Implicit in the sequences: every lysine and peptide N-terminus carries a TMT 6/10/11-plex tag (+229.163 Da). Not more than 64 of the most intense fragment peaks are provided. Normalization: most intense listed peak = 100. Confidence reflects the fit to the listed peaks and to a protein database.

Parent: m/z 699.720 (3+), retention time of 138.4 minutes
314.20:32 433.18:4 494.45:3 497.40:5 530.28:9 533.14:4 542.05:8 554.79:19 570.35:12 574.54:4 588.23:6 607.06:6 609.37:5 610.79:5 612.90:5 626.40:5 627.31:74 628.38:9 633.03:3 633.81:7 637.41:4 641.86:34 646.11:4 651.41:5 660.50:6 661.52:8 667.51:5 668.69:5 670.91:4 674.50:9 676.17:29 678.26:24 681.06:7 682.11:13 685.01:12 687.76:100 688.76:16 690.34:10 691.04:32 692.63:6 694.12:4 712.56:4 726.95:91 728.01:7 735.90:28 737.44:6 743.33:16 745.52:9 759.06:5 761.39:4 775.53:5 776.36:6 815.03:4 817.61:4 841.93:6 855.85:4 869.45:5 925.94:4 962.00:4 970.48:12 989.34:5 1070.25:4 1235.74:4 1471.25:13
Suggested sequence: TDSPLPLEEASTPPGK, probability 90%
Monoisotopic mass: 2096.1407 Da | Cleavages seen: 7 of 15 | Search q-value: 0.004 | Source protein: Transmembrane protein 115 (Tmem115, Q9WUH1) | Residues: 318-333 | Observed mass: 2096.138 Da
Annotation:
  314.20 y4++
  433.18 y2+
  530.28 y3+
  533.14 b3+
  542.05 b8++
  609.37 y4-H2O+
  627.31 y4+
  628.38 y4+ isotope
  641.86 b10++
  676.17 b11-H2O++
  678.26 y11++
  726.95 b12-H2O++
  735.90 b12++
  743.33 b5+
  869.45 y7-NH3+

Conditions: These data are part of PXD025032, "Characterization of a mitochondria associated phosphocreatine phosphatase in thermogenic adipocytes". This sample is of Mus musculus origin. The proteins underwent trypsin digestion. Run on Orbitrap Fusion Lumos, fragmented with CID. Fragment masses are of low resolution, good to about 0.5 m/z.